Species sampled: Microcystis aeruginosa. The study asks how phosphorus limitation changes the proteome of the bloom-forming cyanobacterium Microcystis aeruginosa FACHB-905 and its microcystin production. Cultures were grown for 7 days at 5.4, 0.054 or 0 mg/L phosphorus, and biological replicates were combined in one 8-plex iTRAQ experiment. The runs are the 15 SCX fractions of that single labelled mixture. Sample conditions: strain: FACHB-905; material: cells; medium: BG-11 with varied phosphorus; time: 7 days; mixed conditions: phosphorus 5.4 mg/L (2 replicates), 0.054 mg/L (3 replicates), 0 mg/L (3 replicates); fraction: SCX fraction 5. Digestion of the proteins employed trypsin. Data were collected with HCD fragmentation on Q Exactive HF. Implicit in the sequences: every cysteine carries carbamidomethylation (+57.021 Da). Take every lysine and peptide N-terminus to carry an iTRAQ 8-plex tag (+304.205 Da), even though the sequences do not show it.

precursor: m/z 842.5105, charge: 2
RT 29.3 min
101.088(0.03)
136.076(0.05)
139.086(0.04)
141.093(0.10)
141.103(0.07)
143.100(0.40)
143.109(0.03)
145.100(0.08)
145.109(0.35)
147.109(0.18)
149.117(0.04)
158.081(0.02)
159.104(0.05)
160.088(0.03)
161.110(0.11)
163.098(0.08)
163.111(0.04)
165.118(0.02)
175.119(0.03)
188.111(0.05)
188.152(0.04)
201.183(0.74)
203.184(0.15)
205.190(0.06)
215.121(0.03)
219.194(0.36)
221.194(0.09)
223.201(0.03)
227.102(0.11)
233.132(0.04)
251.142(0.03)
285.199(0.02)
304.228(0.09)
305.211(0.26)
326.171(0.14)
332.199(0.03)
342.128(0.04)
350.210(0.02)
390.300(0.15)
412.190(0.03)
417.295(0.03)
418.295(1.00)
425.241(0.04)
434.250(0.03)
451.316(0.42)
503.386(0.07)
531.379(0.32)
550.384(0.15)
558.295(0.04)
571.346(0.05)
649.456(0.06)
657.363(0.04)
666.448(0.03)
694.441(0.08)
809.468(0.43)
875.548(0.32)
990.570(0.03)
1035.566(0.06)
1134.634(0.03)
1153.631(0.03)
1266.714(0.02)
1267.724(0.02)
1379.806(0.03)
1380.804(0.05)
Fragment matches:
mz,ion
451.316,y1 +K
550.384,y2 +V
649.456,y3 +V
875.548,y5 +PE
990.570,y6 +D
1153.631,y7 +Y
1266.714,y8 +I
418.295,b1 +L
531.379,b2 +I
694.441,b3 +Y
809.468,b4 +D
1035.566,b6 +PE
1134.634,b7 +V
390.300,a1
503.386,a2
666.448,a3
227.102,internal-PE
326.171,internal-PEV
342.128,internal-DPE
425.241,internal-PEVV
136.076,immonium Y
305.211,intact tag
1267.724,y8 iso1
Suggested sequence: LIYDPEVVK
Match probability: 0.99
Mods: only the fixed ones | Elemental formula: C65[13C]14H130N16[15N]2O21 | Error: -0.2 ppm | Matched intensity: 50% | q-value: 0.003 | Protein match: D-fructose 1,6-bisphosphatase class 2/sedoheptulose 1,7-bisphosphatase (MAE_30020, B0JKN5) | Species: Microcystis aeruginosa | Observed mass: 1683.006 Da | Residues whose order the peaks leave open: P5-E6